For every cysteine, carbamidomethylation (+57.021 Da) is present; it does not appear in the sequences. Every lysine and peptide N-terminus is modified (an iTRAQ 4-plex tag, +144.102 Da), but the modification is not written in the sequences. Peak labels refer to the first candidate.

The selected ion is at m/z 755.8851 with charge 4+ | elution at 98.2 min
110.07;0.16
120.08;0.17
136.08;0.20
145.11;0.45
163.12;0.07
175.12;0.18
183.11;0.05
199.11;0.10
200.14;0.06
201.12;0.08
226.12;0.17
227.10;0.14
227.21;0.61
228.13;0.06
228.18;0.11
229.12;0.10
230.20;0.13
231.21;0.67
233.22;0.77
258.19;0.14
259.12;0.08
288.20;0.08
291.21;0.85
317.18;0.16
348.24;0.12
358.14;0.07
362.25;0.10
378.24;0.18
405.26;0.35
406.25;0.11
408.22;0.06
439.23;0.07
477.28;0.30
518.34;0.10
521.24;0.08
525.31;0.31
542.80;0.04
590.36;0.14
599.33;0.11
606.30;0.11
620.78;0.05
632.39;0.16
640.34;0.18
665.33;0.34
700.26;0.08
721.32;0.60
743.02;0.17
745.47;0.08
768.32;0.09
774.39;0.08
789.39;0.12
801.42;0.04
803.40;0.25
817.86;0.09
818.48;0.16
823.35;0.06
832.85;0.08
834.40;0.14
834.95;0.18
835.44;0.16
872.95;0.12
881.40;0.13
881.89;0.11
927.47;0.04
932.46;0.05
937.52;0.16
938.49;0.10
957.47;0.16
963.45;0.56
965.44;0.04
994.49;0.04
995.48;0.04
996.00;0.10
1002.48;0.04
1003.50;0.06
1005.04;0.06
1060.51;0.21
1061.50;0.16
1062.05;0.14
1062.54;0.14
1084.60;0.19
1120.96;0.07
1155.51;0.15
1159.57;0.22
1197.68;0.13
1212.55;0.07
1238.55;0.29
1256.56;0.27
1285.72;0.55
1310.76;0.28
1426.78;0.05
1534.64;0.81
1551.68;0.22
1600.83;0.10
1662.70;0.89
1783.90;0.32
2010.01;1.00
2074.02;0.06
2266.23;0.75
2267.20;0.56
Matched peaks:
120.08: imm. F
145.11: intact tag
291.21: y1
348.24: y2
405.26: y3
518.34: y4
606.30: b4
632.39: y5
721.32: b5
745.47: y6
834.40: b6
963.45: b7
1060.51: b8
Top hit: FNAEDIEPQVTWGTSPEMVLNIGGK
Confidence: fairly confident
Modified residues: only the fixed ones | Molecular formula: C129[13C]6H210N32[15N]2O42S | Monoisotopic mass: 3019.5205 Da | Matched intensity: 19% | Bond coverage: 11 of 24 | Protein's organism: Neisseria gonorrhoeae | Residues the ladder does not order: F1-E4, Q9-V19

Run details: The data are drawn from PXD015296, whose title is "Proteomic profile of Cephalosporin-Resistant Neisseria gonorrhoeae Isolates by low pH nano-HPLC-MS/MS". The sample originates from Neisseria gonorrhoeae. Sample conditions: material: cells; medium: GC agar; time: 20 h growth; extract: whole-cell lysate, tryptic peptides; itraq channels: reference strain ATCC 49226 (114) and three cephalosporin-resistant clinical isolates (115, 116, 117). The protease here was trypsin. Acquisition instrument: Q Exactive.